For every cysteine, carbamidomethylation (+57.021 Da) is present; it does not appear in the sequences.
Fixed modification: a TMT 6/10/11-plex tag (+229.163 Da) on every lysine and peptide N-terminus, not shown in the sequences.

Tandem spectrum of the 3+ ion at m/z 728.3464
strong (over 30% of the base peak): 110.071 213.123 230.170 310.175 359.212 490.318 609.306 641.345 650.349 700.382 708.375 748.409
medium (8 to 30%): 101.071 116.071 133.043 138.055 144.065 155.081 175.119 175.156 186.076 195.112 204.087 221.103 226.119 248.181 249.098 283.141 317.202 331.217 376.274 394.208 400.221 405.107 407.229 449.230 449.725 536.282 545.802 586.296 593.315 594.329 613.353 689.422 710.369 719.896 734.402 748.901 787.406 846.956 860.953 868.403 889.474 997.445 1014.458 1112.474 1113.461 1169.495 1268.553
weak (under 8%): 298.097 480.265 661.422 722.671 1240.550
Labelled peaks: 230.170: intact tag; 110.071: immonium H; 650.349: y(3); 490.318: y(2); 609.306: b(3); 708.375: b(4); 1169.495: b(8); 394.208: y(4)^2; 787.406: y(4); 1112.474: b(7); 376.274: y(1); 133.043: immonium C(cam); 101.071: immonium Q; 449.725: y(5)-NH3^2; 536.282: y(7)^2; 1268.553: b(9); 868.403: b(5); 405.107: int(CED); 317.202: b(1); 997.445: b(6); 722.671: precursor-NH3^3; 480.265: b(2)
Possible identities: {"SYEVCEDGVQHCNK": "99%"}
Monoisotopic mass: 2182.0189 Da
Explained intensity: 45%
Protein: VWFD domain-containing protein (F6WJD5)
Location: 208-221
Neutral mass: 2182.017 Da
Order not fixed by the main ion series: none

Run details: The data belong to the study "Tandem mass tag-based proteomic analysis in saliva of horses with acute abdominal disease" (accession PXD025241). This sample is of Equus caballus origin. Conditions of this sample: material: saliva; mixed conditions: acute abdominal disease and healthy horses with pooled internal standard. The peptides come from proteins digested with trypsin. Instrument of acquisition: Q Exactive Plus.